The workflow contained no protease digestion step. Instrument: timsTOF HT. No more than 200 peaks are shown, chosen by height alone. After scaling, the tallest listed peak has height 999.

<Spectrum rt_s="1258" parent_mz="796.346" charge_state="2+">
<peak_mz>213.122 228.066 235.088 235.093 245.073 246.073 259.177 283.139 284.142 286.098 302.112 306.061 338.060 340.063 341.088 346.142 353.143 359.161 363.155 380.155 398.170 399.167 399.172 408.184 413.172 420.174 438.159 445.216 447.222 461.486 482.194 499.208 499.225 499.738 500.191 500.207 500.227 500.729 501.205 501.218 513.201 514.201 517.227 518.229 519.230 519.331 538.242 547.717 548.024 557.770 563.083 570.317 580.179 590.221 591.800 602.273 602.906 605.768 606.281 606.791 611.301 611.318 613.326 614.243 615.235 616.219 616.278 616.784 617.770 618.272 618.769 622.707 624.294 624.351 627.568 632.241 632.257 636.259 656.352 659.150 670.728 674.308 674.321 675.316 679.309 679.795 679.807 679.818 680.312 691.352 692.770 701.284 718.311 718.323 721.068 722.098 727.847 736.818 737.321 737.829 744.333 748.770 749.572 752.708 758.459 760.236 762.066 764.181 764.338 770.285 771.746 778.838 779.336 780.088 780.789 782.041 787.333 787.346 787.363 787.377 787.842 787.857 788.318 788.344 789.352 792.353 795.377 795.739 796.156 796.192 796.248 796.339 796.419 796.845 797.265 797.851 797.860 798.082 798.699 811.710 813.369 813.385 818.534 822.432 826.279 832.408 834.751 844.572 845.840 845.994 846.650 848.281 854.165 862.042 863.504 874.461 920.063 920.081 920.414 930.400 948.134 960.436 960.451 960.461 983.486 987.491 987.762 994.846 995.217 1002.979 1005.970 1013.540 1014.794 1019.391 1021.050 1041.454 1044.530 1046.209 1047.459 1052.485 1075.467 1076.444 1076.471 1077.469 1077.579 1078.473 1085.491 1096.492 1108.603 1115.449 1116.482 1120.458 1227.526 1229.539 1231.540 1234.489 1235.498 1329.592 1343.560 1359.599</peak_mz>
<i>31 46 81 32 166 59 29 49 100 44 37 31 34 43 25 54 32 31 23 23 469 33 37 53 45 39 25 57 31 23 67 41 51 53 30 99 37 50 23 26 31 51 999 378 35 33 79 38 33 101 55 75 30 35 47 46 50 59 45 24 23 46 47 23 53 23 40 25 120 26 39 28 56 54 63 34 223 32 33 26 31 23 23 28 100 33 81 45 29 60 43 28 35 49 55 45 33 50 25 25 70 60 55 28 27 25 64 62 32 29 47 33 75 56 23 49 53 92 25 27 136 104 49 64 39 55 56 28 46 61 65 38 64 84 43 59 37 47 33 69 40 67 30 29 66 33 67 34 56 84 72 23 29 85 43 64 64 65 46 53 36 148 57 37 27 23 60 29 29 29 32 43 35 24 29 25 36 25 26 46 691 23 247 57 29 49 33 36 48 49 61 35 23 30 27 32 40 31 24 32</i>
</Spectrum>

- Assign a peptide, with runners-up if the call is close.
  DELPRSDFDPGQDT
Match confidence: 99%

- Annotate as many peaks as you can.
  m/z 517.227: y5
m/z 1075.467: b9
m/z 398.170: int DPGQ
m/z 518.229: y5 iso1
m/z 1076.471: b9 iso1
m/z 632.257: y6
m/z 245.073: b2
m/z 960.436: b8
m/z 787.842: p-NH3^2
m/z 617.770: y11^2
m/z 679.309: b12^2
m/z 500.207: y5-NH3
m/z 787.346: p-H2O^2
m/z 235.088: y2
m/z 679.807: b12^2 iso1
m/z 538.242: b9^2
m/z 779.336: y7
m/z 788.344: p-NH3^2 iso1
m/z 1077.469: b9 iso2
m/z 615.235: y6-NH3
m/z 736.818: b13^2
m/z 283.139: int PGQ
m/z 1078.473: b9 iso3
m/z 611.318: b5
m/z 606.281: b11-H2O^2
m/z 499.208: y5-H2O
m/z 813.369: b7
m/z 420.174: y4
m/z 618.769: y11^2 iso2
m/z 399.172: int DPGQ iso1
m/z 1120.458: y10-NH3
m/z 519.230: y5 iso2
m/z 1329.592: y12-H2O
m/z 1229.539: b11
m/z 680.312: b12^2 iso2
m/z 618.272: y11^2 iso1
m/z 737.829: b13^2 iso2
m/z 737.321: b13^2 iso1
m/z 674.308: y12^2
m/z 363.155: y3
m/z 614.243: y6-H2O

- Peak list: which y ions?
  y2, y3, y4, y5, y6, y7, y11 and y12.

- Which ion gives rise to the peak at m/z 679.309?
  The ion b12^2 accounts for m/z 679.309: the first 12 residues (DELPRSDFDPGQ), charge 2+.